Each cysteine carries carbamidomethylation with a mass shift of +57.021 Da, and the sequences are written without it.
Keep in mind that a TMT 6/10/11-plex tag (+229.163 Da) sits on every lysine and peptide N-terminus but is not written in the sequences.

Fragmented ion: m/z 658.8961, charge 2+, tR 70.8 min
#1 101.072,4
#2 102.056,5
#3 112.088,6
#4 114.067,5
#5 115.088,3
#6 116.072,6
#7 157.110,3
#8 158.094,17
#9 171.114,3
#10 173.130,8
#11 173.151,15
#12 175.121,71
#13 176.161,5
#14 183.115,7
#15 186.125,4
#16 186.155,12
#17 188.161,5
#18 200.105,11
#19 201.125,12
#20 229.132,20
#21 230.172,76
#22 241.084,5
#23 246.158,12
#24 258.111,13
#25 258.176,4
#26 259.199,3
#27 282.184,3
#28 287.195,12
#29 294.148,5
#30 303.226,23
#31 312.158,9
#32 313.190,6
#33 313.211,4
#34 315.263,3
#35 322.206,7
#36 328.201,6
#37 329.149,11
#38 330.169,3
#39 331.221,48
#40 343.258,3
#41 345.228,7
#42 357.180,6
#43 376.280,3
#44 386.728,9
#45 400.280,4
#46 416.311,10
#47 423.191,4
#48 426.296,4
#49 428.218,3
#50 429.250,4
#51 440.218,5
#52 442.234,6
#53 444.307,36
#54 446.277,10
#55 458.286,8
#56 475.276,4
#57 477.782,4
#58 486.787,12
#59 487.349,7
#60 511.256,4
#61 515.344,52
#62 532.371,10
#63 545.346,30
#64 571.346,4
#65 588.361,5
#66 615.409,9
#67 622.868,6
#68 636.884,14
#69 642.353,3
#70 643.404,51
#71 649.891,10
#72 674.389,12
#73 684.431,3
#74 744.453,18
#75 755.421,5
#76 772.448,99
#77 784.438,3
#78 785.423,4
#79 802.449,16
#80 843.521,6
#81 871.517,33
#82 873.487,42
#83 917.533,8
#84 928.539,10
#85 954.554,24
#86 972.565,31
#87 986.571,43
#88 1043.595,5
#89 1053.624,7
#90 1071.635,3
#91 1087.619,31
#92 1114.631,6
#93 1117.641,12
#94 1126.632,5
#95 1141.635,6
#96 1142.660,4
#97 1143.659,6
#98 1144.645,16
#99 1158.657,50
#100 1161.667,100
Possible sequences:
* TLAQEVTVAR (prob. 99%)
Molecular formula: C54[13C]4H102N15[15N]O18 | Calculated mass: 1315.7663 Da | Precursor mass error: +8.6 ppm | Share of listed intensity explained: 67% | Order taken from the database: none
Identified fragments: b5 772.448; tag ion 230.172; y1 175.121; b3 515.344; b4 643.404; b1 331.221; y9 986.571; y8 873.487; b2 444.307; b6 871.517; b7 972.565; y5 545.346; b7-H2O 954.554; a1 303.226; y2-NH3 229.132; a5 744.453; y1-NH3 158.094; y7 802.449; internal-QE 258.111; internal-VT 201.125; y6 674.389; y2 246.158; internal-AQE 329.149; internal-AQ 200.105; y4 446.277; a2 416.311; p-H2O++ 649.891; a4 615.409; internal-EVT-H2O 312.158; internal-VT-CO 173.130; y3 345.228; b8-H2O 1053.624; internal-VT-H2O 183.115; a3 487.349; y3-NH3 328.201; internal-LAQ 313.190; internal-LAQE 442.234; internal-QEV 357.180; immonium R-NH3 112.088; a6 843.521; immonium E 102.056; b5-NH3 755.421; immonium Q 101.072; y7-NH3 785.423; b2-H2O 426.296; y4-NH3 429.250; internal-EVT 330.169; internal-AQEV 428.218; internal-VA 171.114; b8 1071.635; y7-H2O 784.438; y1-H2O 157.110

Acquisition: Source species: Desulfitobacterium hafniense DCB-2. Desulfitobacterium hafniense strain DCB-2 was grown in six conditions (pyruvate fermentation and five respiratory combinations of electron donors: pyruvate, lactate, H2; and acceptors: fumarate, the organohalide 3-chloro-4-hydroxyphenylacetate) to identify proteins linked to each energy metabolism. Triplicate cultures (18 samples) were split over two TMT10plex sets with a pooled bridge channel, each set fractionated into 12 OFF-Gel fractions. Conditions of this sample: strain: DCB-2; material: cells; extract: OFF-Gel peptide fraction; fraction: 07. Digestion of the proteins employed trypsin. Setup: Orbitrap Fusion Lumos, HCD.